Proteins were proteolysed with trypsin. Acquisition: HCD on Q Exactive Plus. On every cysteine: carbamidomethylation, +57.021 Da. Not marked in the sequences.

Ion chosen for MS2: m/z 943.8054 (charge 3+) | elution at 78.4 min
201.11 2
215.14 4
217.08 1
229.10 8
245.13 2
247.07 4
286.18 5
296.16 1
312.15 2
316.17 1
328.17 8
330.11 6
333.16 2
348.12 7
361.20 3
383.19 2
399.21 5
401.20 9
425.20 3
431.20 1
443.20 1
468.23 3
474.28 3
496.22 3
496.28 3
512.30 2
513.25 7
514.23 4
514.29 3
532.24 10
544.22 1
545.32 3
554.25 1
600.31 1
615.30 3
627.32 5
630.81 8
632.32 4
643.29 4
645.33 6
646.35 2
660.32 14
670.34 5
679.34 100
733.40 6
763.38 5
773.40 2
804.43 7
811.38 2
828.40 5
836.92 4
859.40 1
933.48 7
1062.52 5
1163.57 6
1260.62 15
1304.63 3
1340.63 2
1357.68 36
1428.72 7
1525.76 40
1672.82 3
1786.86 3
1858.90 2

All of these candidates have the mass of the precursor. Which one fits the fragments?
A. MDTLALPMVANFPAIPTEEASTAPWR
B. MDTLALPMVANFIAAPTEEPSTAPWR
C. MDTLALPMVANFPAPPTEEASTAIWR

Candidate C, MDTLALPMVANFPAPPTEEASTAIWR. The b and y ion matches total 14 for A, 11 for B and 22 for C.

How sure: 0.99
Marked peaks:
201.11 → int(PM-28)
215.14 → int(TL)
217.08 → int(DT)
229.10 → int(PM)
245.13 → int(FP)
247.07 → b2
286.18 → int(TLA)
296.16 → int(PPT)
316.17 → int(FPA)
328.17 → int(PMV)
330.11 → b3-18
333.16 → int(ANF)
348.12 → b3
361.20 → y2
399.21 → int(PMVA)
401.20 → int(DTLA)
425.20 → int(PPTE)
443.20 → b4-18
474.28 → y3
513.25 → int(PMVAN)
514.23 → b5-18
532.24 → b5
545.32 → y4
554.25 → int(PPTEE)
627.32 → b6-18
630.81 → y11^2+
645.33 → b6
660.32 → int(PMVANF)
670.34 → y12-18^2+
679.34 → y12^2+
733.40 → y6
804.43 → y7
828.40 → y15-17^2+
836.92 → y15^2+
933.48 → y8
1062.52 → y9
1163.57 → y10
1260.62 → y11
1304.63 → b12
1357.68 → y12
1428.72 → y13
1525.76 → y14
1672.82 → y15
1786.86 → y16